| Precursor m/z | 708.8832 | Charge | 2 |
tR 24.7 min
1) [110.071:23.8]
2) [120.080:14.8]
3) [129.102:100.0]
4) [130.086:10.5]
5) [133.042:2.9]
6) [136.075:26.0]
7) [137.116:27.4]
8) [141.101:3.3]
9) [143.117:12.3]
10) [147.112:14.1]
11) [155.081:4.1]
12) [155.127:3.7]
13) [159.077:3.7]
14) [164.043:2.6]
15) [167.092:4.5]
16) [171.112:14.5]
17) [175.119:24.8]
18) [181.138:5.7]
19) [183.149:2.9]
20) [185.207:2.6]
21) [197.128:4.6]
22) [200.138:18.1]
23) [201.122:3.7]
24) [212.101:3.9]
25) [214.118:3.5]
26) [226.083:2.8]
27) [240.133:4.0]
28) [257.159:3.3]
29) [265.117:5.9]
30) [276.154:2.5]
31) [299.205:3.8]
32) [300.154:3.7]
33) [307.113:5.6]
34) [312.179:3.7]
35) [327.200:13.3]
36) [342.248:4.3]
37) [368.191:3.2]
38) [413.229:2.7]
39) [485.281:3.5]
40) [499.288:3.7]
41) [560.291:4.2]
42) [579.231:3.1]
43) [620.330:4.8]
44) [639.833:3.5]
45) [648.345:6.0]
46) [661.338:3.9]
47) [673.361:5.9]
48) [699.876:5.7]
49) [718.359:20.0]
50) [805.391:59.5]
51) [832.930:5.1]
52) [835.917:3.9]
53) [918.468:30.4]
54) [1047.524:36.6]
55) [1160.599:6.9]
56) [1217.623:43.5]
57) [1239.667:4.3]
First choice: AKGLEISGTFTHR
Reliability: 99%
Modified residues: none
Chemical formula: C62H101N19O19
Calculated mass: 1415.7521 Da
Mass error: -0.2 ppm
Protein match: AP-2 complex subunit beta (AP2B1, P63010)
Position in protein: 720-732
Taxon: Homo sapiens
Stretches of unproven order: none
Fragment annotation:
- 805.391: y7
- 1217.623: y11
- 1047.524: y9
- 918.468: y8
- 175.119: y1
- 110.071: imm. H
- 718.359: y6
- 200.138: b2
- 120.080: imm. F
- 171.112: int. GL
- 143.117: int. GL-CO
- 1160.599: y10
- 673.361: y12++
- 699.876: prec-H2O++
- 560.291: y4
- 240.133: b3-NH3
- 661.338: y5
- 299.205: int. KGL
- 499.288: b5
- 312.179: y2
- 201.122: int. IS
- 300.154: int. GLE
- 159.077: int. GT
- 257.159: b3
- 413.229: y3

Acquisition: The sample comes from Homo sapiens. Fragmentation method: HCD.